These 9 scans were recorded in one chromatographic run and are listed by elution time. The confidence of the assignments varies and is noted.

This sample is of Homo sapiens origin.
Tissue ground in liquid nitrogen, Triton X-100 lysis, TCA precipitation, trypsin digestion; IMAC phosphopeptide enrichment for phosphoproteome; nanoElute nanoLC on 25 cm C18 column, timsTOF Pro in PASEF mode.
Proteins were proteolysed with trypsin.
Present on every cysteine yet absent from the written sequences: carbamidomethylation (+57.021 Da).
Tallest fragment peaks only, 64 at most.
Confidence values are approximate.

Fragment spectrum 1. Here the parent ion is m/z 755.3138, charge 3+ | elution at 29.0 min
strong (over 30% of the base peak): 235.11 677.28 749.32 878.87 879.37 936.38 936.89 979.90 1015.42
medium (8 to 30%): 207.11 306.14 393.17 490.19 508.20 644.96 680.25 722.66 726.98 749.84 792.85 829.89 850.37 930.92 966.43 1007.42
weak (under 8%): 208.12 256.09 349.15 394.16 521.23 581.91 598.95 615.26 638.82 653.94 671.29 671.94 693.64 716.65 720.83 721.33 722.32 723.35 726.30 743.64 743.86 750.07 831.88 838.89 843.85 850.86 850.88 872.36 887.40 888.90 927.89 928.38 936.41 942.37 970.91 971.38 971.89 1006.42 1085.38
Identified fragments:
726.30,y5
720.83,y11^2
792.85,y13^2
850.37,y14^2
878.87,y15^2
936.38,y16^2
979.90,y17^2
1015.42,y18^2
677.28,y18^3
235.11,b2
306.14,b3
393.17,b4
508.20,b5
680.25,b7
1085.38,b11
743.86,y13-H3PO4^2
829.89,y15-H3PO4^2
887.40,y16-H3PO4^2
927.89,y16-NH3^2
930.92,y17-H3PO4^2
970.91,y17-H2O^2
971.38,y17-NH3^2
966.43,y18-H3PO4^2
1006.42,y18-H2O^2
490.19,b5-H2O
207.11,a2
722.66,precursor-H3PO4^3
749.32,precursor-H2O^3
721.33,y11^2 M+1
879.37,y15^2 M+1
936.89,y16^2 M+1
Possible sequences: {"SFASDGDSGTCSPLRHS(ph)FQK": 0.65, "SFASDGDSGTCS(ph)PLRHSFQK": 0.25}
Positional isomers that this scan does not fully resolve.

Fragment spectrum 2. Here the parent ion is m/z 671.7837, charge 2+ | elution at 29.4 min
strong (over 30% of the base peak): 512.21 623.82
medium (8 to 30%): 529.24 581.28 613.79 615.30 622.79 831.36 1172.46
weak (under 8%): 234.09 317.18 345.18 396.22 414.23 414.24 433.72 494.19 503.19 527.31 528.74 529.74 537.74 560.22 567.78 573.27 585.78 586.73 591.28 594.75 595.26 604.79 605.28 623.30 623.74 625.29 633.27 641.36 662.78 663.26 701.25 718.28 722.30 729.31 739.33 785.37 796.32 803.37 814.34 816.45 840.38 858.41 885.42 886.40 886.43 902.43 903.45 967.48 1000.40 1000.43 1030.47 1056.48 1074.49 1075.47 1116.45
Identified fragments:
512.21,y4
625.29,y5
739.33,y6
840.38,y7
1000.40,y8
1172.46,y10
586.73,y10^2
503.19,b5
718.28,b7
831.36,b8
317.18,y3-H3PO4
494.19,y4-H2O
527.31,y5-H3PO4
641.36,y6-H3PO4
722.30,y6-NH3
902.43,y8-H3PO4
1074.49,y10-H3PO4
537.74,y10-H3PO4^2
701.25,b7-NH3
814.34,b8-NH3
803.37,a8
662.78,precursor-H2O^2
Possible sequences: {"GIGDCTNLPTS(ph)K": 0.75, "GIGDCTNLPT(ph)SK": 0.20}
Positional isomers that this scan does not fully resolve.

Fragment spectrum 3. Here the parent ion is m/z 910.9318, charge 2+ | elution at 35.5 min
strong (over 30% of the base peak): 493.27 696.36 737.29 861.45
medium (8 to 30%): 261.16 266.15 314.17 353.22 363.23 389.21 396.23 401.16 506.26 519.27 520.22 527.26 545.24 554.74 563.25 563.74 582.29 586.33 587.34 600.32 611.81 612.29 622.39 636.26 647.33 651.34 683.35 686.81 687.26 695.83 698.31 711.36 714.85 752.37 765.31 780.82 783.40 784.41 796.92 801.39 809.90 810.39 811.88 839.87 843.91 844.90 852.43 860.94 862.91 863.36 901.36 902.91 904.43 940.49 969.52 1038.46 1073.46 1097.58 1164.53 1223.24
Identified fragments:
696.36,y7
783.40,y8
261.16,b2
1038.46,b8
563.25,b9^2
695.83,b12^2
752.37,b13^2
844.90,b15^2
582.29,y6-NH3
586.33,b5-H3PO4
940.49,b8-H3PO4
554.74,b9-NH3^2
686.81,b12-H2O^2
266.15,int(PPA)
493.27,int(PPAIN)
Possible sequences: {"FLQKS(ph)PEQSPPAINAN": 0.80}

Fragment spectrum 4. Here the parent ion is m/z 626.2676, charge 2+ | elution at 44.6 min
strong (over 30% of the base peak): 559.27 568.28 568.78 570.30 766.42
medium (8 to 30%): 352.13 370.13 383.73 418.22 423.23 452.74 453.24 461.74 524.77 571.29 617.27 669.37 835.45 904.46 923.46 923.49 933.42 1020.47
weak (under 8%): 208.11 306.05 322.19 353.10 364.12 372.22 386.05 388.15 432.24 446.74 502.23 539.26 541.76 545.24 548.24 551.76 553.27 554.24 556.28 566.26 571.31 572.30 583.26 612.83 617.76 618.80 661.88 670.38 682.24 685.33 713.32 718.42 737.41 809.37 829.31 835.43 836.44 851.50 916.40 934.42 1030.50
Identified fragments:
322.19,y2
423.23,y3
570.30,y4
669.37,y5
766.42,y6
933.42,y7
1020.47,y8
554.24,y9^2
682.24,b7
829.31,b8
553.27,y4-NH3
835.45,y7-H3PO4
916.40,y7-NH3
418.22,y7-H3PO4^2
461.74,y8-H3PO4^2
545.24,y9-H2O^2
388.15,b5-H3PO4
617.27,precursor-H2O^2
617.76,precursor-NH3^2
Possible sequences: {"SGSSS(ph)PVFTFR": 0.99}
PTMs: phosphorylation on S5
Chemical formula: C52H79N14O20P
Monoisotopic mass: 1250.5333 Da
Intensity explained: 47%
Specificity: one end was not made by the enzyme

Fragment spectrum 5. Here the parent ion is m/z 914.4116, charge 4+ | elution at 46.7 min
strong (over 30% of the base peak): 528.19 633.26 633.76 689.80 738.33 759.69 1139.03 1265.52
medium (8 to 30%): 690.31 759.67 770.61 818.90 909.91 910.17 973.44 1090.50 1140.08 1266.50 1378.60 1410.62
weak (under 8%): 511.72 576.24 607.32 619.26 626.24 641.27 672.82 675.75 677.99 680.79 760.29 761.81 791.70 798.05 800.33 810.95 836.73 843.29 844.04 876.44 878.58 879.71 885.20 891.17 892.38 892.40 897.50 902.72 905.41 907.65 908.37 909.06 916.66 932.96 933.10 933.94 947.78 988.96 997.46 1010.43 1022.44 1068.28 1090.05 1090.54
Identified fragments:
818.90,y14^2
932.96,y16^2
997.46,y17^2
1090.50,y19^2
1139.03,y20^2
759.69,y20^3
1410.62,y25^2
738.33,b7
892.40,b9
1265.52,b12
1378.60,b13
607.32,y11-H3PO4^2
988.96,y17-NH3^2
1090.05,y20-H3PO4^2
909.91,precursor-H2O^4
910.17,precursor-NH3^4
528.19,int(PGEED)
641.27,int(PGEEDL)
1090.54,y20-H3PO4^2 M+1
Possible sequences: {"PPGEEDLPGEEDLPGEEDLPEVKPKSEEEGS(ph)LK": 0.60, "PPGEEDLPGEEDLPGEEDLPEVKPKS(ph)EEEGSLK": 0.30}
Positional isomers that this scan does not fully resolve.

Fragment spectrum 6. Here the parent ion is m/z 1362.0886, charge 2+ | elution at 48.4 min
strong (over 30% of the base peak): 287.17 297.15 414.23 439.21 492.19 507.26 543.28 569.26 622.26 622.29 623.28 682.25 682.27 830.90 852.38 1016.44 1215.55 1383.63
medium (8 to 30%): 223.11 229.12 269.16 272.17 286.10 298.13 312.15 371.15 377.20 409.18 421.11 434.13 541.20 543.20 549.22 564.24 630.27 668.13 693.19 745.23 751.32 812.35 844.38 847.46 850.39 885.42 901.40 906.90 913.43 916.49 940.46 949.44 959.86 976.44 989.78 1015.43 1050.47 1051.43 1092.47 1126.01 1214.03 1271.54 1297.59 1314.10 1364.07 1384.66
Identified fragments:
507.26,y4
622.29,y5
751.32,y6
852.38,y7
1015.43,y8
1215.55,y10
1383.63,y12
414.23,b4
543.28,b5
812.35,y14-H2O^2
906.90,y16-NH3^2
298.13,b3-NH3
287.17,a3
Possible sequences: {"NSLVESS(ph)PSTEEPASLYTEDMTQK": 0.60, "NSLVESSPS(ph)TEEPASLYTEDMTQK": 0.10, "NSLVES(ph)SPSTEEPASLYTEDMTQK": 0.10, "NSLVESSPST(ph)EEPASLYTEDMTQK": 0.05}
Positional isomers that this scan does not fully resolve.

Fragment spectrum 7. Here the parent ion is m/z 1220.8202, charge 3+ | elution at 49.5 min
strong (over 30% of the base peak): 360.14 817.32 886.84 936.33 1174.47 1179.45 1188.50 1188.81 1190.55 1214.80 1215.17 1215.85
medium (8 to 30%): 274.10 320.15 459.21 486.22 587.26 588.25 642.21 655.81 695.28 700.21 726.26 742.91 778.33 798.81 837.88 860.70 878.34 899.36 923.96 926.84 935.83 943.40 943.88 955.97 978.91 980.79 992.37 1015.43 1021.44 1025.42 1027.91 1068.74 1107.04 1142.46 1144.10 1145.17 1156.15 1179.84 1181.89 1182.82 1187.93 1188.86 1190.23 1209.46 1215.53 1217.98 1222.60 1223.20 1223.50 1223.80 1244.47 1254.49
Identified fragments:
935.83,y15^2
992.37,y16^2
1027.91,y17^2
1179.45,y20^2
360.14,b3
459.21,b4
587.26,b5
817.32,b7
1174.47,b10
886.84,y15-H3PO4^2
926.84,y15-H2O^2
943.40,y16-H3PO4^2
978.91,y17-H3PO4^2
1223.50,y22-H3PO4^2
1214.80,precursor-H2O^3
486.22,int(EEVQ)
936.33,y15^2 M+1
Possible sequences: {"TEEVQDDNWGETTTAITGTS(ph)EHS(ph)IS(ph)QEDIAR": 0.25, "TEEVQDDNWGETTTAIT(ph)GTSEHS(ph)IS(ph)QEDIAR": 0.15, "TEEVQDDNWGETTTAITGT(ph)SEHS(ph)IS(ph)QEDIAR": 0.05, "TEEVQDDNWGETTTAIT(ph)GTS(ph)EHSIS(ph)QEDIAR": 0.05}
Positional isomers that this scan does not fully resolve.

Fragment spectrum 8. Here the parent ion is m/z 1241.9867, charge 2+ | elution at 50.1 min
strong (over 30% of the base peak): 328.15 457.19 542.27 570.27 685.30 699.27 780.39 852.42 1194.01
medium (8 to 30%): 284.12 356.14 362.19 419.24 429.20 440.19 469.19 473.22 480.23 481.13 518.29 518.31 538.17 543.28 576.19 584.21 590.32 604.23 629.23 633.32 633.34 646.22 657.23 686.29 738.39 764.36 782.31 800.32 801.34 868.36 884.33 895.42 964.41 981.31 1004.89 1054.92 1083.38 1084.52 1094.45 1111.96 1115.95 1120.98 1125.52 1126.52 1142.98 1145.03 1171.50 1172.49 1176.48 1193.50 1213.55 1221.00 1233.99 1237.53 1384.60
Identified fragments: -
Possible sequences: no confident match

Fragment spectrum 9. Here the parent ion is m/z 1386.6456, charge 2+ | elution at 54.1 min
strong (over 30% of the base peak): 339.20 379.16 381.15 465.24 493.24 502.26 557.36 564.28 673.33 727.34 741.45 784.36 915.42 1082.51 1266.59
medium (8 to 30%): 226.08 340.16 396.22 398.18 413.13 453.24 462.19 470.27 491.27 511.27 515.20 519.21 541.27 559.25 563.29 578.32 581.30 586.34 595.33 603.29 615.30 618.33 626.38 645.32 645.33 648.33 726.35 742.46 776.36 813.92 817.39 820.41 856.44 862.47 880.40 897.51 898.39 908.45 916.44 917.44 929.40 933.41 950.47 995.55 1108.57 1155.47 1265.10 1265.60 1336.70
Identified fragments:
557.36,y5
741.45,y7
908.45,y8
1082.51,y10
880.40,y16^2
1265.10,y24^2
340.16,b3
581.30,b6
915.42,b9
626.38,y6-H2O
897.51,y9-H3PO4
379.16,b4-H2O
493.24,b5-NH3
563.29,b6-H2O
564.28,b6-NH3
726.35,b7-H2O
727.34,b7-NH3
784.36,b8-NH3
898.39,b9-NH3
339.20,int(PGLA)
462.19,int(NPYS)
502.26,int(PGLAY)
1265.60,y24^2 M+1
Possible sequences: {"QNPGLAYGNPYSGIQESSS(ph)PSPLSIK picked at isotope +1": 0.80}